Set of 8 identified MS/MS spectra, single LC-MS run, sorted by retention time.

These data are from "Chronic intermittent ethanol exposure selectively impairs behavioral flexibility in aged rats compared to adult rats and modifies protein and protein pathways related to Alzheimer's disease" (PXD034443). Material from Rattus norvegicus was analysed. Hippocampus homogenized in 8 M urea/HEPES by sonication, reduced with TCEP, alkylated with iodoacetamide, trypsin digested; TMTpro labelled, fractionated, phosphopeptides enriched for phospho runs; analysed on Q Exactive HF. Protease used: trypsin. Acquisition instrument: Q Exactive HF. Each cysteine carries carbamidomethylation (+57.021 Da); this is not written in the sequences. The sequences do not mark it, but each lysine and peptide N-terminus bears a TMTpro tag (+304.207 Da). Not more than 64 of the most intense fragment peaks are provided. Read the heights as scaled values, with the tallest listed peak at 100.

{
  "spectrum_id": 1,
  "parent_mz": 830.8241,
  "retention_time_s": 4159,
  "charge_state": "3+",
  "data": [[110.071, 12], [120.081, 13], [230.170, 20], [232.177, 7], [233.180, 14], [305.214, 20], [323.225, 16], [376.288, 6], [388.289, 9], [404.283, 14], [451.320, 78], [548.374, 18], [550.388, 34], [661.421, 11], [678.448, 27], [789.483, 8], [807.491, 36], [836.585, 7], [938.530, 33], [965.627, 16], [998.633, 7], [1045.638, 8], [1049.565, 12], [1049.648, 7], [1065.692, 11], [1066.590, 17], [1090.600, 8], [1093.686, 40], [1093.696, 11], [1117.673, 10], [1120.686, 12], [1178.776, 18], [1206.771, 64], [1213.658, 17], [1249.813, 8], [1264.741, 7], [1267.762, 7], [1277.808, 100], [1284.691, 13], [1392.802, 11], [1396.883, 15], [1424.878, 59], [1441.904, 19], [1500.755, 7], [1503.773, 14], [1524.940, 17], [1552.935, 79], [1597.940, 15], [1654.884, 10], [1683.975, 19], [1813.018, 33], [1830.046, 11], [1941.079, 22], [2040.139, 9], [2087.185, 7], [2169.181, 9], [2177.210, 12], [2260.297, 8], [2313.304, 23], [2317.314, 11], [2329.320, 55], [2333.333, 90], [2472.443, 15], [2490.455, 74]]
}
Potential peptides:
1) VKEQLAFQMEQVK (secure, 99%)
Labelled peaks: imm(F) 120.081 | intact tag 305.214 | a1+ 376.288 | b1+ 404.283 | y1+ 451.320 | y2+ 550.388 | y3-NH3+ 661.421 | y3+ 678.448 | y4-H2O+ 789.483 | y4+ 807.491 | b2+ 836.585 | y5+ 938.530 | b3+ 965.627 | y6-NH3+ 1049.565 | a4+ 1065.692 | y6+ 1066.590 | b4+ 1093.686 | a5+ 1178.776 | b5+ 1206.771 | y7+ 1213.658 | a6+ 1249.813 | b6+ 1277.808 | y8+ 1284.691 | a7+ 1396.883 | b7+ 1424.878 | a8+ 1524.940 | b8+ 1552.935 | y11+ 1654.884 | b9+ 1683.975 | b10+ 1813.018 | b11+ 1941.079 | b12+ 2040.139 | y12+ 2087.185 | precursor+ 2490.455

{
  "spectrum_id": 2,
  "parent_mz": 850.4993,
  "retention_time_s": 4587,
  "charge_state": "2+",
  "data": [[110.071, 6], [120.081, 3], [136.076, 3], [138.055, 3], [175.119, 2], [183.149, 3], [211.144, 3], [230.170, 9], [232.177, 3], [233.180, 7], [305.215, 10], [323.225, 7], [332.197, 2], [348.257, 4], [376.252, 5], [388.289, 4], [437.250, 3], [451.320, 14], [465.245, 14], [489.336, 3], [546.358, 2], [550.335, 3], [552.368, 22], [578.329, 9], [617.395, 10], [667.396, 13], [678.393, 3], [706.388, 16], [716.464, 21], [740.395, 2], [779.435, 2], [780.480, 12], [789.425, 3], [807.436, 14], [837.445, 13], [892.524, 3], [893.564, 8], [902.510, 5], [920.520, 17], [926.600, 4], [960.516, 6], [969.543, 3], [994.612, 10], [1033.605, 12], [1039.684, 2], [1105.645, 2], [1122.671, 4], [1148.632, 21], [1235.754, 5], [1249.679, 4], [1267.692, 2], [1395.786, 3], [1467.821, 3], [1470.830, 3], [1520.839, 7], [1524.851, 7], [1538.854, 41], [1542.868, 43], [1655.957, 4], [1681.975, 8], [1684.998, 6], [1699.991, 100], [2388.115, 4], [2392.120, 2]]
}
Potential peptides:
1) CLQTLLDTK (secure, 99%)
Labelled peaks: intact tag 305.215 | a1+ 437.250 | y1+ 451.320 | b1+ 465.245 | a2+ 550.335 | y2+ 552.368 | b2+ 578.329 | y3+ 667.396 | a3+ 678.393 | b3+ 706.388 | y4+ 780.480 | b4-H2O+ 789.425 | b4+ 807.436 | a5+ 892.524 | y5+ 893.564 | b5-H2O+ 902.510 | b5+ 920.520 | y6+ 994.612 | b6+ 1033.605 | y7-NH3+ 1105.645 | y7+ 1122.671 | b7+ 1148.632 | y8+ 1235.754 | b8+ 1249.679 | precursor+ 1699.991

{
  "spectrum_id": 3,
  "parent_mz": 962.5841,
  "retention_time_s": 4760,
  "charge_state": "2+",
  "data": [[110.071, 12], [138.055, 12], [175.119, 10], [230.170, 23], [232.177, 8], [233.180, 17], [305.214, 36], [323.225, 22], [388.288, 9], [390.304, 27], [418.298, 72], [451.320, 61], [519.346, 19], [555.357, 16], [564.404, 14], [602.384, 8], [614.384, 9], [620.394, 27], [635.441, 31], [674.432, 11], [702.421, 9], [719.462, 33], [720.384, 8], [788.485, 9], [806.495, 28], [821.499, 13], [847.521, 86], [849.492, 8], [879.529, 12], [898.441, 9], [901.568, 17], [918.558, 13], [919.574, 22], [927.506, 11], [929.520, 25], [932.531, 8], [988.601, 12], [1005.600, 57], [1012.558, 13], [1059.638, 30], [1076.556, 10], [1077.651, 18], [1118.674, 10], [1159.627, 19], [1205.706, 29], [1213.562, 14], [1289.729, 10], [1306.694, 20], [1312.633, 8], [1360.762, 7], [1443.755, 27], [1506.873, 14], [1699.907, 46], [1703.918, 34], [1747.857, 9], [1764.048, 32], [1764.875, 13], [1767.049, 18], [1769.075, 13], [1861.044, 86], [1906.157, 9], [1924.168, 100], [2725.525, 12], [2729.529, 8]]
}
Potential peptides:
1) ITTVSLSAPDALK (secure, 99%)
Labelled peaks: intact tag 305.214 | a1+ 390.304 | b1+ 418.298 | y1+ 451.320 | b2+ 519.346 | y2+ 564.404 | b3-H2O+ 602.384 | b3+ 620.394 | y3+ 635.441 | b4+ 719.462 | b5-H2O+ 788.485 | b5+ 806.495 | y5+ 847.521 | b6-H2O+ 901.568 | y6+ 918.558 | b6+ 919.574 | b7-H2O+ 988.601 | b8-H2O+ 1059.638 | b8+ 1077.651 | y8+ 1118.674 | y9+ 1205.706 | b10+ 1289.729 | b11+ 1360.762 | y12+ 1506.873 | precursor+ 1924.168

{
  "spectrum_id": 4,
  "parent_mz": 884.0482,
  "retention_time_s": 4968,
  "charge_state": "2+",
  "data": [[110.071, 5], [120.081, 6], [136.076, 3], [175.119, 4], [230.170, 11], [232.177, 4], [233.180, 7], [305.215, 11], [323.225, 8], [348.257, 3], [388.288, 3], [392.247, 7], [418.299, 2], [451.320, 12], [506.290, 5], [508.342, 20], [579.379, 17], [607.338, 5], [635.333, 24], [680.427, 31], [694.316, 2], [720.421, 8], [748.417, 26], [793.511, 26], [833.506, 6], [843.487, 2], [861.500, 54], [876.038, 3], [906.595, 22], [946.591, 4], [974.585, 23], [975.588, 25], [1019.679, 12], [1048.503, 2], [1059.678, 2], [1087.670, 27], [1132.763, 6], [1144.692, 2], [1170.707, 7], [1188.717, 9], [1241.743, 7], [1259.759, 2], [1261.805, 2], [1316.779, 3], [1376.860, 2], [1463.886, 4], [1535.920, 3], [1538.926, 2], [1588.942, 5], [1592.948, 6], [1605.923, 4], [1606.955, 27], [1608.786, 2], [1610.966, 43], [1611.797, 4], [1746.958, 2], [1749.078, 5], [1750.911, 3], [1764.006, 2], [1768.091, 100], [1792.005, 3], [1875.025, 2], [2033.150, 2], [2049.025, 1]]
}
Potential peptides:
1) SNELLLLTAGK (secure, 99%)
Labelled peaks: intact tag 305.215 | b1+ 392.247 | y1+ 451.320 | b2+ 506.290 | y2+ 508.342 | y3+ 579.379 | a3+ 607.338 | b3+ 635.333 | y4+ 680.427 | a4+ 720.421 | b4+ 748.417 | y5+ 793.511 | a5+ 833.506 | b5-H2O+ 843.487 | b5+ 861.500 | y6+ 906.595 | a6+ 946.591 | b6+ 974.585 | b6+ M+1 975.588 | y7+ 1019.679 | a7+ 1059.678 | b7+ 1087.670 | y8+ 1132.763 | b8-H2O+ 1170.707 | b8+ 1188.717 | b9-H2O+ 1241.743 | b9+ 1259.759 | y9+ 1261.805 | b10+ 1316.779

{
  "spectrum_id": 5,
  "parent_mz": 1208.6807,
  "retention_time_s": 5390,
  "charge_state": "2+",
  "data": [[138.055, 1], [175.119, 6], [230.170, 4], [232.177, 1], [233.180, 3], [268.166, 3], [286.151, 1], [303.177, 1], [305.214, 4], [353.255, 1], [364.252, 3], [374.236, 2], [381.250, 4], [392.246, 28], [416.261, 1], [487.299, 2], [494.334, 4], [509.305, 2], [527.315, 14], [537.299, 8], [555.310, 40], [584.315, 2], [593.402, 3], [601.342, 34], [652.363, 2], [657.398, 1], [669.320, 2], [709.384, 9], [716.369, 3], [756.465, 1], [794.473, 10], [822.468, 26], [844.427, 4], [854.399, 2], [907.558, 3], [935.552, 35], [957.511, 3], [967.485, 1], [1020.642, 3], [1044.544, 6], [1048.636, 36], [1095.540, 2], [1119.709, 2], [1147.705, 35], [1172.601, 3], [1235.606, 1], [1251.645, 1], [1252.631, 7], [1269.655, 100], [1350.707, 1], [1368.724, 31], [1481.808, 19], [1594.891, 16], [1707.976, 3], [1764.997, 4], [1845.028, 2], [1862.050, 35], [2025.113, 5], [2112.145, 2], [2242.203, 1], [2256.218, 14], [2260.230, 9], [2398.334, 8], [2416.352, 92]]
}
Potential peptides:
1) SYPGLLIVPQSIQDNALQR (secure, 99%)
Labelled peaks: y1+ 175.119 | internal PGL 268.166 | y2-NH3+ 286.151 | y2+ 303.177 | intact tag 305.214 | a1+ 364.252 | internal PGLL 381.250 | b1+ 392.246 | y3+ 416.261 | y4+ 487.299 | internal PGLLI 494.334 | a2+ 527.315 | b2-H2O+ 537.299 | b2+ 555.310 | y5-NH3+ 584.315 | internal PGLLIV 593.402 | y5+ 601.342 | b3+ 652.363 | internal PQSIQD 669.320 | b4+ 709.384 | y6+ 716.369 | a5+ 794.473 | b5+ 822.468 | y7+ 844.427 | a6+ 907.558 | b6+ 935.552 | y8+ 957.511 | a7+ 1020.642 | y9+ 1044.544 | b7+ 1048.636 | a8+ 1119.709 | b8+ 1147.705 | y10+ 1172.601 | y11-H2O+ 1251.645 | y11-NH3+ 1252.631 | y11+ 1269.655 | y12-H2O+ 1350.707 | y12+ 1368.724 | y13+ 1481.808 | y14+ 1594.891 | y15+ 1707.976 | y16+ 1764.997 | y17-NH3+ 1845.028 | y17+ 1862.050 | y18+ 2025.113 | precursor+ 2416.352

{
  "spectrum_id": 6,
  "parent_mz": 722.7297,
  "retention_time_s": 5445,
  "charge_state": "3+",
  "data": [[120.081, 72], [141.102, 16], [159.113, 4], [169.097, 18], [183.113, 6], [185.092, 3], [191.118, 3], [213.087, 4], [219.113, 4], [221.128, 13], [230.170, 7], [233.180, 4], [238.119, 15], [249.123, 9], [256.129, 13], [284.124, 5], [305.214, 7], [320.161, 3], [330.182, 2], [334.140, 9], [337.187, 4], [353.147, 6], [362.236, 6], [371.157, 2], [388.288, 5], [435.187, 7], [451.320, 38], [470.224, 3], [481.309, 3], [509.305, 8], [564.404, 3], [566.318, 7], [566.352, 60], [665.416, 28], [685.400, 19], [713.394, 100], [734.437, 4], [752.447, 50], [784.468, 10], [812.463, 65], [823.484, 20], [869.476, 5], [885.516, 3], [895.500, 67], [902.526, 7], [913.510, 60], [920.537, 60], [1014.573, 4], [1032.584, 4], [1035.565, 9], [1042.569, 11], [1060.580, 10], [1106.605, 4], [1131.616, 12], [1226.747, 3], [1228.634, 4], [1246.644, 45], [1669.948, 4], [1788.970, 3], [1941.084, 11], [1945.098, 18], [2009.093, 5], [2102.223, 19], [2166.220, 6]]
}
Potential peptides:
1) GFGFVTFADPASVDK (secure, 99%)
Labelled peaks: imm(F) 120.081 | internal PA-CO 141.102 | internal PA 169.097 | internal DP-CO 185.092 | internal FA-CO 191.118 | internal DP 213.087 | internal FA 219.113 | internal TF-CO 221.128 | internal PAS-H2O 238.119 | internal TF 249.123 | internal PAS 256.129 | internal ADP 284.124 | intact tag 305.214 | internal TFA 320.161 | internal FAD 334.140 | b1+ 362.236 | internal DPAS 371.157 | internal TFAD 435.187 | y1+ 451.320 | internal PASVD 470.224 | a2+ 481.309 | b2+ 509.305 | y2+ 566.352 | y3+ 665.416 | a4+ 685.400 | b4+ 713.394 | y4-H2O+ 734.437 | y4+ 752.447 | a5+ 784.468 | b5+ 812.463 | y5+ 823.484 | a6+ 885.516 | b6-H2O+ 895.500 | y6-H2O+ 902.526 | b6+ 913.510 | y6+ 920.537 | a7+ 1032.584 | y7+ 1035.565 | b7-H2O+ 1042.569 | b7+ 1060.580 | y8+ 1106.605 | b8+ 1131.616 | b9-H2O+ 1228.634 | b9+ 1246.644

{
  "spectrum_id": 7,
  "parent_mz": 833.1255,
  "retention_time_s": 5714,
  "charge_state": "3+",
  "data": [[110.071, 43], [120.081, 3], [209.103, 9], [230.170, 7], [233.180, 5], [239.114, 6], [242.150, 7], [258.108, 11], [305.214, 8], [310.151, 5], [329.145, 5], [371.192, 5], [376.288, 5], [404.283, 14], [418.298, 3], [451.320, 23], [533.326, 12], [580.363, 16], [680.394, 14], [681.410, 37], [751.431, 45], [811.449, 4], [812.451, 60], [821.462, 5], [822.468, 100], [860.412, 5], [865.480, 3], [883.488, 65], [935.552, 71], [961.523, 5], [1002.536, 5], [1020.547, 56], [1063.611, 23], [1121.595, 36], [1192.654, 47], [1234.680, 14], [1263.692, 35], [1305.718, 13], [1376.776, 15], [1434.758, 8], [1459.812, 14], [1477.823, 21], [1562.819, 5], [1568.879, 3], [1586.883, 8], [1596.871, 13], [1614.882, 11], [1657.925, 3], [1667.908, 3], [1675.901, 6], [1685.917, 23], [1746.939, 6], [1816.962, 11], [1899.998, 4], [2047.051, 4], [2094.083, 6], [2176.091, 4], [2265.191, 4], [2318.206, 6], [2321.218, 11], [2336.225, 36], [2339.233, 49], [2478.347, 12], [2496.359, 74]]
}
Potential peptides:
1) VEFAALQEALTHAMTEK (secure, 99%)
Labelled peaks: imm(H) 110.071 | imm(F) 120.081 | internal HA 209.103 | internal TH 239.114 | internal LQ 242.150 | internal QE 258.108 | intact tag 305.214 | internal THA 310.151 | internal QEA 329.145 | internal LQE 371.192 | a1+ 376.288 | b1+ 404.283 | y1+ 451.320 | b2+ 533.326 | y2+ 580.363 | b3+ 680.394 | y3+ 681.410 | b4+ 751.431 | y4+ 812.451 | b5+ 822.468 | y5-H2O+ 865.480 | y5+ 883.488 | b6+ 935.552 | y6-H2O+ 1002.536 | y6+ 1020.547 | b7+ 1063.611 | y7+ 1121.595 | b8+ 1192.654 | y8+ 1234.680 | b9+ 1263.692 | y9+ 1305.718 | b10+ 1376.776 | y10+ 1434.758 | b11-H2O+ 1459.812 | b11+ 1477.823 | y11+ 1562.819 | a12+ 1586.883 | b12-H2O+ 1596.871 | b12+ 1614.882 | a13+ 1657.925 | b13-H2O+ 1667.908 | y12+ 1675.901 | b13+ 1685.917 | y13+ 1746.939 | b14+ 1816.962 | b15-H2O+ 1899.998 | b16+ 2047.051 | y16+ 2094.083

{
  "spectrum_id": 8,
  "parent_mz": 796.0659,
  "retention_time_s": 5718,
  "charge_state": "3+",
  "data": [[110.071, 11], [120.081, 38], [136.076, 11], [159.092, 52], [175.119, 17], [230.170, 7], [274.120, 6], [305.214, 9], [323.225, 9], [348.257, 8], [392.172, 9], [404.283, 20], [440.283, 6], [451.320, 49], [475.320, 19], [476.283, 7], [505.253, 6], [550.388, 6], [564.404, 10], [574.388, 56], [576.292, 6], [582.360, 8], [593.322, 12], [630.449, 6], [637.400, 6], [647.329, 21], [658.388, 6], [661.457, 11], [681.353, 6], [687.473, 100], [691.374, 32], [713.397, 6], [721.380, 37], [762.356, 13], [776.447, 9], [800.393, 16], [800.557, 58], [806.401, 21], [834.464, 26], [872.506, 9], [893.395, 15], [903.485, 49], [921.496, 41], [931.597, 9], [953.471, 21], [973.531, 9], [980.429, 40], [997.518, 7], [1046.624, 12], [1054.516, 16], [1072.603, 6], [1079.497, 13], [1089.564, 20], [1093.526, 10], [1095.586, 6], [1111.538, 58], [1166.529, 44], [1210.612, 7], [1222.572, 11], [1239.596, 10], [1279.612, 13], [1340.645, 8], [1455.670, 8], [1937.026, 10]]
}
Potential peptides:
1) SSNQLSWLSVSMDAALGCR (secure, 99%)
Labelled peaks: imm(W) 159.092 | y1+ 175.119 | intact tag 305.214 | y3+ 392.172 | y4+ 505.253 | y5+ 576.292 | b3+ 593.322 | y6+ 647.329 | b4+ 721.380 | y7+ 762.356 | b5+ 834.464 | y8+ 893.395 | b6-H2O+ 903.485 | b6+ 921.496 | y9+ 980.429 | y10+ 1079.497 | b7-H2O+ 1089.564 | y11+ 1166.529 | y12+ 1279.612
Likely interfering peptide: VAVLLMDTQGTFDSQSTLR, charge 3, m/z 796.09; its peaks: b2+ 475.320 | y4+ 476.283 | b3+ 574.388 | b4+ 687.473 | y6+ 691.374 | b5+ 800.557 | y7+ 806.401 | b6+ 931.597 | y8+ 953.471 | b7+ 1046.624 | y9+ 1054.516 | y10+ 1111.538 | y11+ 1239.596 | y12+ 1340.645 | y13+ 1455.670